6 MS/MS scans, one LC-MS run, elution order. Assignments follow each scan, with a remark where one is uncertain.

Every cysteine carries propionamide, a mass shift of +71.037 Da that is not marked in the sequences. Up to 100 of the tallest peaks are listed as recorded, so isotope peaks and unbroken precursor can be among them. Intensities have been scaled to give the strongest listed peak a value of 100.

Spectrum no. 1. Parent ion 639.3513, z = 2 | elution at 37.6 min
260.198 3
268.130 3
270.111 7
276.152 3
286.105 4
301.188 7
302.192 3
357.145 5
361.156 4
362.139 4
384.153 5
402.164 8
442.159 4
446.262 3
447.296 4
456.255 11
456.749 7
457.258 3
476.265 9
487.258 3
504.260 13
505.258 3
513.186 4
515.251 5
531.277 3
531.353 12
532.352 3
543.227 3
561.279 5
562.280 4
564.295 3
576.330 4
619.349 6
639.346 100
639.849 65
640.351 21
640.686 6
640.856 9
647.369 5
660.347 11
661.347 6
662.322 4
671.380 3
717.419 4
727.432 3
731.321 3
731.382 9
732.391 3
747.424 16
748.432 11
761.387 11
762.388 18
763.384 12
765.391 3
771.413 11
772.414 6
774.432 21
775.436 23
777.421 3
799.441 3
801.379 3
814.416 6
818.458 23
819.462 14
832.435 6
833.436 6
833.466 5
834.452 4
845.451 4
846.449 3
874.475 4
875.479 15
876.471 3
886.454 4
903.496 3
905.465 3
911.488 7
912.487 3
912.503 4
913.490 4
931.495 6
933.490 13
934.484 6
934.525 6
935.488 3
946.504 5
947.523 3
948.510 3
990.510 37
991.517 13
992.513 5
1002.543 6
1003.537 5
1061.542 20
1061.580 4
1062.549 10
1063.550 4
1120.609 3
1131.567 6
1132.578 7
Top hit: (-18.01)-EGVVHGVATVAEK
Assignment confidence: toss-up
Other possibilities: none
Fragment matches:
  268.130 b3
  276.152 y2
  446.262 y4
  456.255 y9++
  476.265 a5
  504.260 b5
  561.279 b6
  639.346 precursor++
  639.849 precursor++ isotope
  640.351 precursor++ 2nd isotope
  640.856 precursor++ 3rd isotope
  660.347 b7
  661.347 b7 isotope
  717.419 y7
  731.382 b8
  732.391 b8 isotope
  774.432 y8
  814.416 b9-H2O
  832.435 b9
  833.436 b9 isotope
  911.488 y9
  912.487 y9 isotope
  913.490 b10-H2O
  931.495 b10
  1002.543 b11
  1131.567 b12
  1132.578 b12 isotope

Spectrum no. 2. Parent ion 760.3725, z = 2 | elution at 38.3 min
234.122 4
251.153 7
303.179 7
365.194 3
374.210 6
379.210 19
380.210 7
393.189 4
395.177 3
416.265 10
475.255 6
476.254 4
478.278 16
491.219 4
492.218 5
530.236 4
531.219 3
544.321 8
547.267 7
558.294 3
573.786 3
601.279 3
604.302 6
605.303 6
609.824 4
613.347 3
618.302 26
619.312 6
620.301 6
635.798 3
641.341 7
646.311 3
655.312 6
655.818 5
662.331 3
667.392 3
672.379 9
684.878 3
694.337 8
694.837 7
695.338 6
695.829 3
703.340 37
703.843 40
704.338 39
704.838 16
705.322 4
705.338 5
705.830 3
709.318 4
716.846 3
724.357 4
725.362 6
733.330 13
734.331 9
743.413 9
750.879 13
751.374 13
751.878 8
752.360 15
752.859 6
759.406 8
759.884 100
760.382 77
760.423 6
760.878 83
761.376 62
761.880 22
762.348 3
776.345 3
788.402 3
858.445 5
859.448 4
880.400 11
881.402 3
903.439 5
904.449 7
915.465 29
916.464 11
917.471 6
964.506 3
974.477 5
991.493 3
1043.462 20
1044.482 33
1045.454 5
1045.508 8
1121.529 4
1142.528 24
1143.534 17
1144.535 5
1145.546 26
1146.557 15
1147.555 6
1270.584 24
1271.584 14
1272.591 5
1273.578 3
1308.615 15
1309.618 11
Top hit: LPYTEGDAQQLQR selected as M+1
Assignment confidence: very likely
Other possibilities: none
Mods: none
Elemental formula: C65H103N19O23
From protein: Rap1 GTPase-activating protein 1 (RAP1GAP, P47736)
Fragment matches:
  303.179 y2
  374.210 b3
  416.265 y3
  475.255 b4
  476.254 b4 isotope
  544.321 y4
  604.302 b5
  605.303 b5 isotope
  646.311 y11-NH3++
  672.379 y5
  694.337 y12-H2O++
  694.837 y12-H2O++ isotope
  695.338 y12-H2O++ 2nd isotope
  703.340 y12++
  703.843 y12++ isotope
  743.413 y6
  750.879 precursor-H2O++
  751.374 precursor-NH3++
  751.878 precursor-NH3++ isotope
  759.884 precursor++
  760.382 precursor++ isotope
  760.878 precursor++ 2nd isotope
  761.376 precursor++ 3rd isotope
  776.345 b7
  858.445 y7
  859.448 y7 isotope
  915.465 y8
  916.464 y8 isotope
  917.471 y8 2nd isotope
  1145.546 y10
  1146.557 y10 isotope
  1147.555 y10 2nd isotope
  1308.615 y11
  1309.618 y11 isotope

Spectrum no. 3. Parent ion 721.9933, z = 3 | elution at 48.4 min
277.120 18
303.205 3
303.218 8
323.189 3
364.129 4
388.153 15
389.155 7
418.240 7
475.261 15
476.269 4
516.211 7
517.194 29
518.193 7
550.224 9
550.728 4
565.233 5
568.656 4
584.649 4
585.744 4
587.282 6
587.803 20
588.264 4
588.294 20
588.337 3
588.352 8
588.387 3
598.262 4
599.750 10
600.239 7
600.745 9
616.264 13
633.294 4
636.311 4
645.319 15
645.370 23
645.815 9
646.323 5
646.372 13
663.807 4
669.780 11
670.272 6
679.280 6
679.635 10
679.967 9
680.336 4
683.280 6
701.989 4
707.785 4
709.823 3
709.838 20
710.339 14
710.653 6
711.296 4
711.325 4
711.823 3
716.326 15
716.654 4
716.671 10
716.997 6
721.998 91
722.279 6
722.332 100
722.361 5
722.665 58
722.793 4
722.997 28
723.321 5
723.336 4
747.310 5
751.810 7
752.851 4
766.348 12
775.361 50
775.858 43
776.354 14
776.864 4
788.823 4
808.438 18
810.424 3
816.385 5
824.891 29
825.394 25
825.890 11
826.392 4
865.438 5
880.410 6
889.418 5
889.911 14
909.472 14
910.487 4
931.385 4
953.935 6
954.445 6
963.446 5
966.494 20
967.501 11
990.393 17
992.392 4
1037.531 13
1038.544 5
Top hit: QEFE(-18.01)VMEDHAGTYGLGDRK
Assignment confidence: toss-up
Other possibilities: QEFEVME(-18.01)DHAGTYGLGDRK [long shot]; QEFEVMED(-18.01)HAGTYGLGDRK [long shot]
The fragments leave the site open.
Fragment matches under the best match:
  277.120 EF internal
  303.218 y2
  323.189 y6++
  388.153 b3-NH3
  389.155 b3-NH3 isotope
  418.240 y3
  475.261 y4
  476.269 y4 isotope
  516.211 b4
  587.803 y11++
  588.352 y5
  598.262 b5-NH3
  599.750 b10++
  636.311 y12-H2O++
  645.319 y12++
  645.370 y6
  646.372 y6 isotope
  669.780 b12-H2O++
  670.272 b12-NH3++
  709.838 y13++
  710.339 y13++ isotope
  716.326 precursor-NH3+++
  716.654 precursor-NH3+++ isotope
  721.998 precursor+++
  722.332 precursor+++ isotope
  722.665 precursor+++ 2nd isotope
  722.997 precursor+++ 3rd isotope
  751.810 b13-NH3++
  766.348 y14-H2O++
  775.361 y14++
  775.858 y14++ isotope
  776.354 y14++ 2nd isotope
  788.823 b14++
  808.438 y7
  816.385 y15-NH3++
  824.891 y15++
  825.394 y15++ isotope
  825.890 y15++ 2nd isotope
  826.392 y15++ 3rd isotope
  880.410 y16++
  909.472 y8
  931.385 b17++
  953.935 y17++
  966.494 y9
  967.501 y9 isotope
  990.393 b8
  1037.531 y10

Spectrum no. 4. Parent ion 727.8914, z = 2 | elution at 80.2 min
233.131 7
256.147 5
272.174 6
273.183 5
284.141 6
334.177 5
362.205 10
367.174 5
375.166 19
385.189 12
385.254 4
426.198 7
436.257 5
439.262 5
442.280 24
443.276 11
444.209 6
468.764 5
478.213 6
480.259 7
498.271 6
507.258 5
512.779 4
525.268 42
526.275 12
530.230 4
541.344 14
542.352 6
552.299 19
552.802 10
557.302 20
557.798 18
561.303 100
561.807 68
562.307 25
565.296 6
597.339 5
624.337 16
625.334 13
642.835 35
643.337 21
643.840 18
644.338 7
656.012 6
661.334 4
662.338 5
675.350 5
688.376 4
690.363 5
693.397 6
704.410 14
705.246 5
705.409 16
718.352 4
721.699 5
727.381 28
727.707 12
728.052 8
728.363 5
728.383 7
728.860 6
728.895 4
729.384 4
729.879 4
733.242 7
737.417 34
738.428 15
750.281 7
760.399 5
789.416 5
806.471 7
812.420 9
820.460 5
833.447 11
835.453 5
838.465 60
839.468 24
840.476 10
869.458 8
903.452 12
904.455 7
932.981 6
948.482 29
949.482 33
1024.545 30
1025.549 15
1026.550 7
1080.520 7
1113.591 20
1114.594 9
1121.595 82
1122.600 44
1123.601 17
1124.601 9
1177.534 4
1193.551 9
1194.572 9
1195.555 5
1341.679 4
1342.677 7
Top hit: IGYPWTLVYGTGK
Assignment confidence: near certain
Other possibilities: none
Mods: none
Elemental formula: C71H103N15O18
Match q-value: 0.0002
From protein: Oxidation resistance protein 1 (OXR1, Q8N573)
Fragment matches:
  284.141 PW internal
  334.177 b3
  362.205 y4
  367.174 PWT-H2O internal
  385.189 PWT internal
  498.271 PWTL internal
  507.258 y5-H2O
  512.779 y9++
  525.268 y5
  526.275 y5 isotope
  552.299 y10-H2O++
  552.802 y10-H2O++ isotope
  561.303 y10++
  561.807 y10++ isotope
  562.307 y10++ 2nd isotope
  597.339 PWTLV internal
  624.337 y6
  642.835 y11++
  643.337 y11++ isotope
  643.840 y11++ 2nd isotope
  644.338 y11++ 3rd isotope
  662.338 y12-H2O++
  690.363 a6
  718.352 b6
  737.417 y7
  760.399 PWTLVY internal
  820.460 y8-H2O
  838.465 y8
  839.468 y8 isotope
  840.476 y8 2nd isotope
  1024.545 y9
  1025.549 y9 isotope
  1026.550 y9 2nd isotope
  1121.595 y10
  1122.600 y10 isotope
  1123.601 y10 2nd isotope
  1124.601 y10 3rd isotope
  1341.679 y12
  1342.677 y12 isotope

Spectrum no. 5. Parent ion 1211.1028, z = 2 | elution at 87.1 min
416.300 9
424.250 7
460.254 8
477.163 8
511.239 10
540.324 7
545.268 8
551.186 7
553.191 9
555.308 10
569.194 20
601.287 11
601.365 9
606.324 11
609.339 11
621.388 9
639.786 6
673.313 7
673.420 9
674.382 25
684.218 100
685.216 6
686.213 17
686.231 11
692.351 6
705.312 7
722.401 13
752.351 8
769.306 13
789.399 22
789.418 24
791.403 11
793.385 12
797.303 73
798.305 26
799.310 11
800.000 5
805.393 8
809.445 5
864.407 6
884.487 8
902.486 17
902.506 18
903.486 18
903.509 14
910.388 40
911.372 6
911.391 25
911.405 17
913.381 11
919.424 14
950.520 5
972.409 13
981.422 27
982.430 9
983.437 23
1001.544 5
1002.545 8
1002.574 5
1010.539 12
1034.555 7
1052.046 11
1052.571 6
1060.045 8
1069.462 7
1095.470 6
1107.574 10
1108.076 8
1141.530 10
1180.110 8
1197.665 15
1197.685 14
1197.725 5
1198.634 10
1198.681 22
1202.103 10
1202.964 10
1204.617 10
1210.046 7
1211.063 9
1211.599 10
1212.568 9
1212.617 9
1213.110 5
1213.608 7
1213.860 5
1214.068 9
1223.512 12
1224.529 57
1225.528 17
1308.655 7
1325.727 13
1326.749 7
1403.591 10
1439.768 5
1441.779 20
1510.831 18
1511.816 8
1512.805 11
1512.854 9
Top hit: (+43.01)-M(+15.99)ESYDIIANQPVVIDNGSGVIK
Assignment confidence: long shot
Other possibilities: none
Fragment matches:
  674.382 y7
  789.418 y8
  884.487 y9-H2O
  902.486 y9
  903.486 y9 isotope
  911.372 b7
  1001.544 y10
  1107.574 y21-NH3++
  1108.076 y21-NH3++ isotope
  1197.685 y12
  1202.103 precursor-H2O++
  1224.529 b10
  1225.528 b10 isotope
  1325.727 y13
  1403.591 b12-NH3
  1439.768 y14
  1510.831 y15

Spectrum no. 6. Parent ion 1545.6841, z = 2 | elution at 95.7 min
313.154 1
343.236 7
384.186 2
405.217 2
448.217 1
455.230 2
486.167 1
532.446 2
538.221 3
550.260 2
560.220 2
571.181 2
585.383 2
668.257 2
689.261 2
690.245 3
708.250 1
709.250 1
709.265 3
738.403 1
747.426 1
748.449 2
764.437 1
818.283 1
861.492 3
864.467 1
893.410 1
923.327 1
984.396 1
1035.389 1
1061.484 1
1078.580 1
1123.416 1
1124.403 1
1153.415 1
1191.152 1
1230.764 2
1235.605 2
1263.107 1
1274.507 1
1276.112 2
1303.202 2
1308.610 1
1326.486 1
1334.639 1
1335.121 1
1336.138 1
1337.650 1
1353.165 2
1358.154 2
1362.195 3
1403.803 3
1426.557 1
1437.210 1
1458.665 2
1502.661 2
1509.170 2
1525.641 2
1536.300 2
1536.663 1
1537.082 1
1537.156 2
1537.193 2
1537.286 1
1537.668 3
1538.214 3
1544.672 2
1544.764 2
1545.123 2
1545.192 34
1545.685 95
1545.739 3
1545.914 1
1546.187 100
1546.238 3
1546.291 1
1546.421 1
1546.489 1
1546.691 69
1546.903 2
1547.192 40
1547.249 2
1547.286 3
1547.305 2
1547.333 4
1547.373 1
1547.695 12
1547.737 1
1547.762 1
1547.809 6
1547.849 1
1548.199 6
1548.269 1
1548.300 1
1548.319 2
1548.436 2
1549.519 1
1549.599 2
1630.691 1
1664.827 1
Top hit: SSMDEGTAGSEAMATEEMSN(+0.98)LVNYIQPVK
Assignment confidence: toss-up
Other possibilities: none
Fragment matches:
  343.236 y3
  690.245 b7-H2O
  708.250 b7
  861.492 y7
  1123.416 b12
  1426.557 b15
  1458.665 y27++
  1536.663 precursor-H2O++
  1537.156 precursor-H2O++ isotope
  1537.193 precursor-NH3++
  1537.668 precursor-H2O++ 2nd isotope
  1545.685 precursor++
  1546.187 precursor++ isotope
  1664.827 y14

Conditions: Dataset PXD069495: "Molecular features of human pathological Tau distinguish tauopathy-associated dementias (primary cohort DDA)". This one is from Homo sapiens. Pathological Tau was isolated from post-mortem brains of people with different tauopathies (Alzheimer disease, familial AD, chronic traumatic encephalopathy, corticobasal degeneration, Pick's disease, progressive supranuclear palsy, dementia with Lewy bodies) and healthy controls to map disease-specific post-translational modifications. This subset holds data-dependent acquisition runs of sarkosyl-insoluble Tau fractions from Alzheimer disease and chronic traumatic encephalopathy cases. Conditions of this sample: material: cerebral cortex; clinical group: chronic traumatic encephalopathy; extract: sarkosyl-insoluble fraction. Enzyme used for proteolysis: trypsin. Recorded on timsTOF Pro.